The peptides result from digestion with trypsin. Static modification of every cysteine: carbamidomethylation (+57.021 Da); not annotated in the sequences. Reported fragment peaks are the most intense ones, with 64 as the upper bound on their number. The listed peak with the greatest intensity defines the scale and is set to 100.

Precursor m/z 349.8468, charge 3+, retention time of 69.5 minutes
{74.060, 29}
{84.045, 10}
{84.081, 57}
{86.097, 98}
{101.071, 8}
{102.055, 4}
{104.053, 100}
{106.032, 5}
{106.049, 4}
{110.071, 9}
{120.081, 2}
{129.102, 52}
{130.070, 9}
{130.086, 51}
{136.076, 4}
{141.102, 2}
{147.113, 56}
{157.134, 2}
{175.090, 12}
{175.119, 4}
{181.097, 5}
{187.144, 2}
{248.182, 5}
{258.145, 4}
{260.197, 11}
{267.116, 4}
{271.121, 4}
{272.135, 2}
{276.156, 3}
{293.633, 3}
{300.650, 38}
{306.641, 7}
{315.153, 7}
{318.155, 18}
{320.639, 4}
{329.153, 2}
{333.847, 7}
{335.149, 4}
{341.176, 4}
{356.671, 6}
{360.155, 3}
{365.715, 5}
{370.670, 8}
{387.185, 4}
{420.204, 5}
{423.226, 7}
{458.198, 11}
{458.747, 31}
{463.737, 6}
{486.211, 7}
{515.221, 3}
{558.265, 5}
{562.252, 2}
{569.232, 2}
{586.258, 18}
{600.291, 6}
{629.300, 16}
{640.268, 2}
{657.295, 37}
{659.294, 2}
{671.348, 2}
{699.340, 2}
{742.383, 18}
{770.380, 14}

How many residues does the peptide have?
9 residues.

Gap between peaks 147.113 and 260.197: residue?
The spacing comes out at 113.084. That corresponds to leucine or isoleucine (L/I), residue mass 113.084.

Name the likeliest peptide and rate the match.
MADRDQAIK
Match confidence: fairly confident, 95%
Could also be: none

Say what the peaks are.
74.060 (y1 2+), 84.045 (imm(Q-NH3)), 84.081 (imm(K-NH3)), 86.097 (imm(L/I)), 101.071 (imm(Q)), 104.053 (imm(M)), 129.102 (y1-H2O), 130.086 (y1-NH3), 147.113 (y1), 175.090 (a2), 260.197 (y2), 272.135 (internal DR), 365.715 (y6 2+), 423.226 (y7 2+), 458.198 (internal ADRD), 458.747 (y8 2+), 515.221 (internal DRDQ)

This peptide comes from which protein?
L-glutamate gamma-semialdehyde dehydrogenase (F7218_02085, A0A7K1NZN3, Helicobacter pylori), residues 752 to 760; number of other genes with the same peptide: 37.

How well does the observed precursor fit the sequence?
The m/z should be 349.8466 in theory, so the error is +0.7 ppm.

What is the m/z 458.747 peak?
That peak, m/z 458.747, is y8 2+: the last 8 residues (ADRDQAIK), charge 2+.

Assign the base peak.
m/z 104.053 corresponds to imm(M), i.e. the immonium ion of methionine.